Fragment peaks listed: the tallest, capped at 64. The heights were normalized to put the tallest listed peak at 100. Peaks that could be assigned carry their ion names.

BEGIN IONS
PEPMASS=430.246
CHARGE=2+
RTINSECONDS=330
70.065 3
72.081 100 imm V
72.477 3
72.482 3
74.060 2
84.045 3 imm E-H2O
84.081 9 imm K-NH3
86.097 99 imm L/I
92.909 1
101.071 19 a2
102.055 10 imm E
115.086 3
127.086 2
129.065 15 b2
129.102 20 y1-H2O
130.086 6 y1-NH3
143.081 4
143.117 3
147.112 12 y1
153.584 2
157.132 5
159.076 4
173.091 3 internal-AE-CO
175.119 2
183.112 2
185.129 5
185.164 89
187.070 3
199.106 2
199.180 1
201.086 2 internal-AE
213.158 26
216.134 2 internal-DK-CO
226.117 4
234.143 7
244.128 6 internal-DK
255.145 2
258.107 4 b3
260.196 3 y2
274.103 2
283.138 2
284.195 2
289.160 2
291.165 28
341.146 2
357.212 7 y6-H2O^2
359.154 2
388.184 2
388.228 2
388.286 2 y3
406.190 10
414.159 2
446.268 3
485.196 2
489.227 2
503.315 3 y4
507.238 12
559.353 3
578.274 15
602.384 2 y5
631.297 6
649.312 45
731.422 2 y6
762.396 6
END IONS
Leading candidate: GAEVDKLK (near certain, 99%)
Modified residues: none
Matched intensity: 50%
Source protein: Small ribosomal subunit protein uS3 (rpsC, A0A0K2G9M2)
Protein positions: 80-87
Organism: Nitrospira moscoviensis
Observed mass: 858.477 Da
Likely also present: VLAATDGSK (2+, m/z 431.24): b2 213.158, y2 234.143, b3 284.195, y3 291.165, y4 406.190, y5 507.238, y6 578.274, y7 649.312, y8 762.396

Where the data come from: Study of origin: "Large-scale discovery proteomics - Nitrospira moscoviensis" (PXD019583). The sample was taken from Nitrospira moscoviensis. Recorded for this sample: run type: fraction series; strain: M-1; genome: NZ_CP011801.1; material: cells; medium: NOB mineral salts medium with nitrite; setting: membrane bioreactor, steady state; extract: soluble protein fraction, high pH reversed-phase fractionated; fraction: high pH fraction 1. The proteins had been digested by trypsin. Data acquired on Q Exactive.